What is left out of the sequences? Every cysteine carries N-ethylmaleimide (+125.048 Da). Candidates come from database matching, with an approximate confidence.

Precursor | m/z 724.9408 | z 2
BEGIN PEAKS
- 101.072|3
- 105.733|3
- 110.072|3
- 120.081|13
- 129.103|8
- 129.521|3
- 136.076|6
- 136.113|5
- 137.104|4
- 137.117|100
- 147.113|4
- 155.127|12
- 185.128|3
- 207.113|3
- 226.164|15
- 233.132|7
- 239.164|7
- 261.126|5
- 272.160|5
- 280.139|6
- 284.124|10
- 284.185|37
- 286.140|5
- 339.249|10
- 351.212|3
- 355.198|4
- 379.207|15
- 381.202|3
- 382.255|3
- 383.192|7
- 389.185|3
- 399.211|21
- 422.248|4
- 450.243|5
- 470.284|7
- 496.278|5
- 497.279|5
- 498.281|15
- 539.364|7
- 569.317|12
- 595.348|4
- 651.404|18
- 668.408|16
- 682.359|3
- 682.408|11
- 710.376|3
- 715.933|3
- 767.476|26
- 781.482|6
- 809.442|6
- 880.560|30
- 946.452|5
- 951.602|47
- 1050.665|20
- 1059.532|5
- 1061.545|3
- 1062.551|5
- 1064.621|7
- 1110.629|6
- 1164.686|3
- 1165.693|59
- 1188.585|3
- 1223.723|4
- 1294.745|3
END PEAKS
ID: FK[+8.0142]DVALVETVIAK[+8.0142]
P(correct): 99%
Also possible: none
PTMs: a heavy SILAC label on K2 and a heavy SILAC label on K13
Formula: C55[13C]12H113N11[15N]4O19
Theoretical neutral mass: 1447.8621 Da
Cleavages seen: 11 of 12
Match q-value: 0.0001
Taxon: Drosophila melanogaster
Residues whose order the peaks leave open: T9-V10
Explained peaks:
ion	m/z
y1-H2O	137.12
y11	1165.69
y9	951.60
b2	284.19
y8	880.56
y7	767.48
b3	399.21
y10	1050.67
y12 2+	651.40
y6	668.41
b4	498.28
y2	226.16
Imm-F	120.08
b5	569.32
y1	155.13
b6	682.41
y3	339.25
a4	470.28
y5	539.36
b10	1110.63
b9-H2O 2+	497.28
int. DVA	286.14
b11	1223.72
int. K[+8.0142]DVA	422.25
int. K[+8.0142]DV	351.21
b12	1294.75
int. AL	185.13
b3-H2O	381.20
precursor-H2O 2+	715.93

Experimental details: Source species: Drosophila melanogaster. Sample details: strain: S2R+; material: cells; silac mix: Hakai knockdown (heavy) vs lacZ control knockdown (light), forward. Enzyme: trypsin. How were the spectra acquired? On Q Exactive Plus, using HCD.